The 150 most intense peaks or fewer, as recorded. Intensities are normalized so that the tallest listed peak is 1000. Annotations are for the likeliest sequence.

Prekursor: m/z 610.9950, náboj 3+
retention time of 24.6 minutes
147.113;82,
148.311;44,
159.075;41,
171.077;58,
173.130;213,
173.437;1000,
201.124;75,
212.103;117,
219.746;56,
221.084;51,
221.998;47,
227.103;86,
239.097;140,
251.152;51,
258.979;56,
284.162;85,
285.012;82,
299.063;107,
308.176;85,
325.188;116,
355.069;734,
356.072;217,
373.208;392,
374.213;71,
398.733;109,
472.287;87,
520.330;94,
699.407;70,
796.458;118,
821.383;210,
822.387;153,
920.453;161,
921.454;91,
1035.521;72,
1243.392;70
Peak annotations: 147.113 = y1 +K; 373.208 = y3 +PE; 472.287 = y4 +V; 699.407 = y6 +NI; 796.458 = y7 +P; 398.733 = y7 2+; 251.152 = b2 +IH; 308.176 = b3 +G; 520.330 = b5 +IV; 1035.521 = b11; 325.188 = int PNI; 374.213 = y3 isotope
Call: IHGIVSNGGEAPNIVPEK
Assignment confidence: 0.90
Alternatives: nothing close
Mods: none
Precursor error: -0.2 ppm
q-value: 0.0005
From protein: Peptidase M20 domain-containing protein 2 (CD630_30990, Q184T6)
Precursor neutral mass: 1829.963 Da

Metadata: Taxon: Clostridioides difficile 630. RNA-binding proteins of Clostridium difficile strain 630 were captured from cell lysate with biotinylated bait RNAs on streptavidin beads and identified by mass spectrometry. Experimental condition: strain: 630; material: cell lysate; extract: RNA-bait pull-down eluate (streptavidin beads). The peptides come from proteins digested with trypsin. MS2 spectra: HCD, acquired on Orbitrap Fusion.